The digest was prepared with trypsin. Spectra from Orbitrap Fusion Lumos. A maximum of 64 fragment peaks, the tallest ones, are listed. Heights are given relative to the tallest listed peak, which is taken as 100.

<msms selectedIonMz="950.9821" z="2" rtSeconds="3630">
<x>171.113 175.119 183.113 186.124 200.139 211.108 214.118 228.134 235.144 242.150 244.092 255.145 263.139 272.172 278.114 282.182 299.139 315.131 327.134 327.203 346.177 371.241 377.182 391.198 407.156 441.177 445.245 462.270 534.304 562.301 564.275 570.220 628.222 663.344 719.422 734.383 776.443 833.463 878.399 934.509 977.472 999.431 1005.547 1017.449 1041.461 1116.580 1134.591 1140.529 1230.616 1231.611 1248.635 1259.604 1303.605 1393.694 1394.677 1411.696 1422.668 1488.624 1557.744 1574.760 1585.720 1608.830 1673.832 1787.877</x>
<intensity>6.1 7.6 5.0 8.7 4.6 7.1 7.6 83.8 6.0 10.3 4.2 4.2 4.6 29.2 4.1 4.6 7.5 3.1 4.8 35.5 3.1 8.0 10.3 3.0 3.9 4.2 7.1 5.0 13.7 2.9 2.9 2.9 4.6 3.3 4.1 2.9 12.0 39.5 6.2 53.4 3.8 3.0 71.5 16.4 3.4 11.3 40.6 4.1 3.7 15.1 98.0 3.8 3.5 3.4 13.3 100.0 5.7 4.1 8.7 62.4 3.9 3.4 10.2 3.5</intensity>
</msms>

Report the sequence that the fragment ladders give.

For the precursor at m/z 950.9821 in charge state 2+, the neutral mass is 1899.950 Da.

Reading from the C-terminal end, the y series starts at water plus a proton (19.018):
y1 175.119: +156.101 = R
y2 272.172: +97.053 = P
y3 371.241: +99.069 = V
y4 534.304: +163.063 = Y
y5 719.422: +185.118 = K(+57.02)
y6 776.443: +57.021 = G
y7 833.463: +57.020 = G
y8 934.509: +101.046 = T
y9 1005.547: +71.038 = A
y10 1134.591: +129.044 = E
y11 1248.635: +114.044 = N
y12 1411.696: +163.061 = Y
y13 1574.760: +163.064 = Y
y14 1673.832: +99.072 = V
y15 1787.877: +114.045 = N
Gap between the last y ion and the whole peptide (MH+): 113.08 = L/I

b-ion series, N-terminus onward, starting at 1.007 (a proton):
b2 228.134: +227.127 = a mass that would fit A + R, or L/I + N, or Q + V
b3 327.203: +99.069 = V

The assignment is INVYYNEATGGK(cam)YVPR, and calculation gives its mass as 1899.948 Da. The steps do not tell L from I, so the letters chosen there are not shown by the ladders.

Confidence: very likely
Interpreted peaks:
175.12 → y1
272.17 → y2
371.24 → y3
534.30 → y4
719.42 → y5
776.44 → y6
833.46 → y7
934.51 → y8
1005.55 → y9
1134.59 → y10
1248.64 → y11
1411.70 → y12
1574.76 → y13
1673.83 → y14
1787.88 → y15
228.13 → b2
327.20 → b3
255.15 → y2-NH3
1116.58 → y10-H2O
1230.62 → y11-H2O
1231.61 → y11-NH3
1393.69 → y12-H2O
1394.68 → y12-NH3
1557.74 → y13-NH3
211.11 → b2-NH3
878.40 → b7-H2O
200.14 → a2
186.12 → internal NV-CO
214.12 → internal NV
235.14 → internal VY-CO
244.09 → internal NE
263.14 → internal VY
278.11 → internal YN
299.14 → internal YY-CO
315.13 → internal NEA
327.13 → internal YY
377.18 → internal NVY
407.16 → internal YNE
441.18 → internal YYN
570.22 → internal YYNE